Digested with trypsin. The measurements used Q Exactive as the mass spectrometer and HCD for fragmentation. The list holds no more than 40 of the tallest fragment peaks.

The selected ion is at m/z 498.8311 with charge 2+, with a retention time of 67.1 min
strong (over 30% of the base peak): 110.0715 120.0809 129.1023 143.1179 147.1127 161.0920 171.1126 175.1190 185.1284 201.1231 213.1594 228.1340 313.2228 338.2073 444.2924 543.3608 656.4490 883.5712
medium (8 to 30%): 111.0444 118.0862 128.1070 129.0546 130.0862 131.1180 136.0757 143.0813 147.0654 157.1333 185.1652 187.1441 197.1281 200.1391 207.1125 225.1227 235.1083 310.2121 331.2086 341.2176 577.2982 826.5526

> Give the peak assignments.
143.12 → a2
171.11 → b2
175.12 → y1
200.14 → a3
228.13 → b3
313.22 → a4
331.21 → y3
341.22 → b4
444.29 → y4
543.36 → y5
656.45 → y6
826.55 → y8
883.57 → y9

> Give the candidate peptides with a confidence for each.
LGGLLVIVGR
Estimated confidence: secure, 99%

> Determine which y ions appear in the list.
y1, y3, y4, y5, y6, y8 and y9.

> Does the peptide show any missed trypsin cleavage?
No.

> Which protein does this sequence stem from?
LD44221p (CG11005, Q8SX57), residues 29 to 38.

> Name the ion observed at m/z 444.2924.
At m/z 444.2924: y4, corresponding to the last 4 residues (IVGR), charge 1+.